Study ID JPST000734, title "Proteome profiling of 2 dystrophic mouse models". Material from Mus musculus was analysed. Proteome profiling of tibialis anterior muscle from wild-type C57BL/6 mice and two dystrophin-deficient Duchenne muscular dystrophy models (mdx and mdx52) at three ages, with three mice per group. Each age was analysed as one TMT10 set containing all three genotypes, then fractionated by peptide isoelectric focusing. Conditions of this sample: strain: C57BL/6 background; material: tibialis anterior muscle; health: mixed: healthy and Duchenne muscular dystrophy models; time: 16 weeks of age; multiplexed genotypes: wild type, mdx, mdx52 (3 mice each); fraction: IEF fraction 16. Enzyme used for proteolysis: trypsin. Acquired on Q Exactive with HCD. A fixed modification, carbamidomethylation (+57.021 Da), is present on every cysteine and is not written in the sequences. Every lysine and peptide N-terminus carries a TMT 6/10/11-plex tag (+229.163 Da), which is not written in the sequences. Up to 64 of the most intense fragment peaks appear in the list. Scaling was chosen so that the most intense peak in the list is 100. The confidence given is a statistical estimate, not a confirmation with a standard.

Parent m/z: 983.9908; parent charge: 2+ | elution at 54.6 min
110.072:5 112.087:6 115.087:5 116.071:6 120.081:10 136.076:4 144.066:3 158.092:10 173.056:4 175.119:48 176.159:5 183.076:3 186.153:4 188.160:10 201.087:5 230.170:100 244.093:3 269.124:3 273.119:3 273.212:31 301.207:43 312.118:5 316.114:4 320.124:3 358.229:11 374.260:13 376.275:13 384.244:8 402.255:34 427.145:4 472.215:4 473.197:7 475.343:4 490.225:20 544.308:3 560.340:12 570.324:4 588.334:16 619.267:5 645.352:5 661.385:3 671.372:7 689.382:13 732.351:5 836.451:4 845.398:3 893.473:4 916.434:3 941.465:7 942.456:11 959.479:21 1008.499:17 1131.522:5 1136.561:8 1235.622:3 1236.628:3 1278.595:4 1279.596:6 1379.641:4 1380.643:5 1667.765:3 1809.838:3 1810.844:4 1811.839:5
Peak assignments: y1 at 175.119; y4 at 490.225; y5 at 619.267; y6 at 732.351; y8 at 959.479; y10 at 1131.522; y11 at 1278.595; y12 at 1379.641; b1 at 301.207; b2 at 402.255; b3 at 588.334; b4 at 689.382; b5 at 836.451; b6 at 893.473; b7 at 1008.499; b8 at 1136.561; b9 at 1235.622; y1-NH3 at 158.092; y2-NH3 at 273.119; y4-H2O at 472.215; y4-NH3 at 473.197; y8-H2O at 941.465; y8-NH3 at 942.456; b2-H2O at 384.244; b3-H2O at 570.324; b4-H2O at 671.372; a1 at 273.212; a2 at 374.260; a3 at 560.340; a4 at 661.385; int. GD at 173.056; int. E[+14.0157]G-H2O at 183.076; int. E[+14.0157]G at 201.087; int. DQ at 244.093; int. E[+14.0157]GD at 316.114; int. FGD at 320.124; imm R-NH3 at 112.087; imm F at 120.081; intact tag at 230.170; b9 isotope at 1236.628; y11 isotope at 1279.596; y12 isotope at 1380.643
Proposed peptide: ATWTFGDQVLEE[+14.0157]GDR
ID confidence: 85%
Also possible: ATWTFGDQVLEEGD[+14.0157]R (5%)
The fragments leave the site open.
Chemical formula: C84[13C]4H132N21[15N]O29 | Monoisotopic mass: 1965.9635 Da | Error: +1.8 ppm | Intensity explained: 82% | Bond coverage: 12 of 14 | From protein: Titin (Ttn, A2ASS6) | Protein's organism: Mus musculus